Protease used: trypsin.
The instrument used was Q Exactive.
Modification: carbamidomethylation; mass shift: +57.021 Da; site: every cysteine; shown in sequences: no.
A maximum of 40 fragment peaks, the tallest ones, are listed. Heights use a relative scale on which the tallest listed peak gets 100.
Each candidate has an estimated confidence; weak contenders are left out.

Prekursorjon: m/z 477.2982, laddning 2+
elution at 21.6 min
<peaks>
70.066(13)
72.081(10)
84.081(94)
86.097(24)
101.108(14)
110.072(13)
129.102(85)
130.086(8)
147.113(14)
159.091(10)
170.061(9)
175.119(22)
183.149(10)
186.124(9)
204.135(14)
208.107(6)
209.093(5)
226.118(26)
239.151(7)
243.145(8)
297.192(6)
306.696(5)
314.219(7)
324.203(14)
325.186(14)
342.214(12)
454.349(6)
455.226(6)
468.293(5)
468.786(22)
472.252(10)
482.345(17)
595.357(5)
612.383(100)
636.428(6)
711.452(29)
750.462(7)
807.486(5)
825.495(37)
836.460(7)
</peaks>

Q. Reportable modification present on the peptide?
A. No modifications to list.

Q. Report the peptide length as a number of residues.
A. Residue count: 8.

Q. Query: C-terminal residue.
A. Arginine, R.

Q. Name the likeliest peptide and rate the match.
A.
1. KNVPNLIR, 99%

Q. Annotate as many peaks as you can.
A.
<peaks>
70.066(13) immonium P
72.081(10) immonium V
84.081(94) immonium K-NH3
86.097(24) immonium L/I
101.108(14) a(1)
110.072(13) ?
129.102(85) ?
130.086(8) ?
147.113(14) ?
159.091(10) ?
170.061(9) ?
175.119(22) y(1)
183.149(10) ?
186.124(9) ?
204.135(14) ?
208.107(6) ?
209.093(5) ?
226.118(26) b(2)-NH3
239.151(7) ?
243.145(8) b(2)
297.192(6) ?
306.696(5) y(5)^2
314.219(7) a(3)
324.203(14) b(3)-H2O
325.186(14) b(3)-NH3
342.214(12) b(3)
454.349(6) ?
455.226(6) ?
468.293(5) precursor-H2O^2
468.786(22) precursor-NH3^2
472.252(10) ?
482.345(17) ?
595.357(5) y(5)-NH3
612.383(100) y(5)
636.428(6) ?
711.452(29) y(6)
750.462(7) ?
807.486(5) ?
825.495(37) y(7)
836.460(7) ?
</peaks>
Probably co-isolated: VRLLPGNGK, 2+, precursor 477.30. Ions: y(1) 147.113, y(2) 204.135, y(5) 472.252, b(4) 482.345, b(7) 750.462, b(8) 807.486